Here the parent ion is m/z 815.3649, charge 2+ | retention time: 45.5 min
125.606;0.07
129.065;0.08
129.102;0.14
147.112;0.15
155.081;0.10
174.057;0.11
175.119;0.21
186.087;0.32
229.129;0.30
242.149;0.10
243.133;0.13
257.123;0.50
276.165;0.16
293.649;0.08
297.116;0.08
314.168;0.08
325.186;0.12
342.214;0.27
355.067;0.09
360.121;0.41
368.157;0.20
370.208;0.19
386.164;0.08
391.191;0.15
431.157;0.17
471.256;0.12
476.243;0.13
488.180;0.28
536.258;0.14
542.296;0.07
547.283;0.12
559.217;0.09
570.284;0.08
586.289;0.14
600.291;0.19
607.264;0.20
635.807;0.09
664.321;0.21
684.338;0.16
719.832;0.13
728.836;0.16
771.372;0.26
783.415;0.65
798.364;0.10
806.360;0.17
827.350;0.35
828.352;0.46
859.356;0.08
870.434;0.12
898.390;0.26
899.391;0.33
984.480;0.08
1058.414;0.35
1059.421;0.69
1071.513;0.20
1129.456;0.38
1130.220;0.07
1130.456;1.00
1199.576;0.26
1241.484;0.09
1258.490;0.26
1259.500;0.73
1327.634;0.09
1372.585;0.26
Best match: [Acetyl]-MEGAGASNVSHAAETR
Posterior probability: 0.99
PTMs: acetylation on the N-terminus
Calculated mass: 1628.7213 Da
Mass error: -3.7 ppm
Explained intensity: 35%
Bonds covered: 14 of 15
Measured neutral mass: 1628.715 Da
Order not fixed by the main ion series: A13-E14
Fragment annotation: 175.119 y1; 276.165 y2; 476.243 y4; 547.283 y5; 684.338 y6; 771.372 y7; 870.434 y8; 984.480 y9; 1071.513 y10; 536.258 y10++; 1199.576 y12; 600.291 y12++; 635.807 y13++; 1327.634 y14; 664.321 y14++; 728.836 y15++; 174.057 b1; 360.121 b3; 431.157 b4; 488.180 b5; 559.217 b6; 859.356 b9; 719.832 y15-H2O++; 806.360 precursor-H2O++; 186.087 int GAG; 257.123 int GAGA

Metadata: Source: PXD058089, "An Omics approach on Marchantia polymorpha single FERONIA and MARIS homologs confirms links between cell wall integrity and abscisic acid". Sample: Marchantia polymorpha. Sample conditions: run type: fraction series; material: thallus with rhizoids; pooled conditions: Tak-1, Tak-2, Mpfer-1, Mpmri-1; extract: strong cation exchange fractionation; fraction: SCX fraction 5. Peptides were produced with trypsin as the protease. Acquired on Q Exactive Plus with HCD.